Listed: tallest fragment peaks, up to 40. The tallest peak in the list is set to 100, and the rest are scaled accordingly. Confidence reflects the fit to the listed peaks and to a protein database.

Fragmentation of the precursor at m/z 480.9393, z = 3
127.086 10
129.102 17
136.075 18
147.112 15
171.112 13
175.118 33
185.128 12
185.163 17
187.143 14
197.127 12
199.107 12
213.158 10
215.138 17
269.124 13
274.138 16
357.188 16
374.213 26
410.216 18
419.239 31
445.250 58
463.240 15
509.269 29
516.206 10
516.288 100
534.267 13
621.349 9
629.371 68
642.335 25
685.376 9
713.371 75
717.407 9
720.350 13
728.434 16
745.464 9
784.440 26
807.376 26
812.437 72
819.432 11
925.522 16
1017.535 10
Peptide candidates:
* LRGWEAVLAAAQR, 99%
Chemical formula: C64H105N21O17
Theoretical neutral mass: 1439.7997 Da
Precursor error: -2.5 ppm
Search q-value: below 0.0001
Taxon: Homo sapiens
Precursor neutral mass: 1439.796 Da
Order not shown by the fragments: L1-E5, A11-Q12
Assigned peaks: 516.288: y5, 713.371: b6, 812.437: b7, 629.371: y6, 445.250: y4, 175.118: y1, 374.213: y3, 784.440: a7, 642.335: b5, 185.163: internal-VL-28, 728.434: y7, 925.522: b8, 357.188: b6^2, 171.112: internal-AV, 185.128: internal-LA, 127.086: b2-17^2, 213.158: internal-VL, 685.376: a6

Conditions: Source species: Homo sapiens. Protease used: trypsin. The data come from Orbitrap Fusion Lumos.